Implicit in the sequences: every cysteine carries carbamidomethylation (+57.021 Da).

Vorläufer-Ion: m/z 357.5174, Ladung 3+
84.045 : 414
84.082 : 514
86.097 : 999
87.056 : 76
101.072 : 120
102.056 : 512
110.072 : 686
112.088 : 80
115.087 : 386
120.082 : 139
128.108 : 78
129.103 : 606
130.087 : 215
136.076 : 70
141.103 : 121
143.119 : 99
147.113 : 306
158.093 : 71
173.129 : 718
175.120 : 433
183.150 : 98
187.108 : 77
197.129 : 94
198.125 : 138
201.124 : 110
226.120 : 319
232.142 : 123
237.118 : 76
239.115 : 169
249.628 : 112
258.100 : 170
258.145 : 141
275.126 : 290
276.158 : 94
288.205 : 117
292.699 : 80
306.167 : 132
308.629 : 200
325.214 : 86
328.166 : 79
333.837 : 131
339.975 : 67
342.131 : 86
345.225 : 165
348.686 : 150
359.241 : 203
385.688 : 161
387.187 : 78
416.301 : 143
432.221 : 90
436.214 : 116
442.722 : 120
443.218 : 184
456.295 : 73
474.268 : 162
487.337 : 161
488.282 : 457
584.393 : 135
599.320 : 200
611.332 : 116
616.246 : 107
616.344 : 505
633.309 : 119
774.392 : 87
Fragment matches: 175.120 (y(1) +R), 232.142 (y(2) +G), 345.225 (y(3) +I), 474.268 (y(4) +E), 611.332 (y(5) +H), 306.167 (y(5)^2), 774.392 (y(6) +Y), 158.093 (y(1)-NH3), 442.722 (y(7)-H2O^2), 443.218 (y(7)-NH3^2), 141.103 (a(2)), 84.045 (imm E-H2O), 86.097 (imm L/I), 101.072 (imm Q), 102.056 (imm E), 110.072 (imm H), 112.088 (imm R-NH3), 136.076 (imm Y)
ID: APQYHEIGR - 99%
Precursor error: -0.1 ppm
Source protein: Sodium bicarbonate cotransporter 3 (SLC4A7, Q9Y6M7)
Position in protein: 478-486
Taxon: Homo sapiens
Neutral mass: 1069.530 Da
Order not fixed by the main ion series: A1-Q3
Probably co-isolated: HHPEDVEPALRK, 4+, precursor 357.69. Ions: 147.113 (y(1)), 275.126 (b(2)), 416.301 (y(3)), 487.337 (y(4)), 584.393 (y(5)), 616.246 (b(5))

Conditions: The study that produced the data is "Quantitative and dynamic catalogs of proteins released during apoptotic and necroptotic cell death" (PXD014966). Sample source (organism): Homo sapiens. Urea denaturation and sonication, DTT reduction, iodoacetamide alkylation, LysC/trypsin overnight digestion, C18 StageTip cleanup; label-free LC-MS/MS on Orbitrap instruments. Digestion protease: trypsin. Which fragmentation method? HCD.